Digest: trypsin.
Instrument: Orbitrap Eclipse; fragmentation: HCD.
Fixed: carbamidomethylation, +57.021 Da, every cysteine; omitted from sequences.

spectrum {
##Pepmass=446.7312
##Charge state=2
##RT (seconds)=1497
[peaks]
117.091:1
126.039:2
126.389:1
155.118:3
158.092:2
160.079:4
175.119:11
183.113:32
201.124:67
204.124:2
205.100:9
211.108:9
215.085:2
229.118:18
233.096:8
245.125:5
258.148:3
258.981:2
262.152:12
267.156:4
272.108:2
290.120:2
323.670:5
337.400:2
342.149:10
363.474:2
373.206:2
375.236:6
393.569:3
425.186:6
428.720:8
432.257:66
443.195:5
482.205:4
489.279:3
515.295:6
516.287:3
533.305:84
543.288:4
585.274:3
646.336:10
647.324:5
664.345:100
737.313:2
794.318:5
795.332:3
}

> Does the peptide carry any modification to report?
No modification to report.

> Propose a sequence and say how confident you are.
EVMTGLSR
Est. probability: 99%

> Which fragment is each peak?
175.119 y(1) +R
262.152 y(2) +S
375.236 y(3) +L
432.257 y(4) +G
533.305 y(5) +T
267.156 y(5)++
664.345 y(6) +M
229.118 b(2) +EV
158.092 y(1)-NH3
245.125 y(2)-NH3
515.295 y(5)-H2O
258.148 y(5)-H2O++
646.336 y(6)-H2O
647.324 y(6)-NH3
323.670 y(6)-H2O++
373.206 y(7)-H2O++
211.108 b(2)-H2O
342.149 b(3)-H2O
443.195 b(4)-H2O
201.124 a(2)
205.100 internal MT-CO
215.085 internal MT-H2O
233.096 internal MT
272.108 internal MTG-H2O
290.120 internal MTG

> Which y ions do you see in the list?
y1, y2, y3, y4, y5 and y6.

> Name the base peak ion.
Ion y(6) is the peak at m/z 664.345: the last 6 residues (MTGLSR), charge 1+.

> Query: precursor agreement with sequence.
Error -0.6 ppm vs. calculated m/z 446.7315.

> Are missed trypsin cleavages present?
Missed cleavages: none.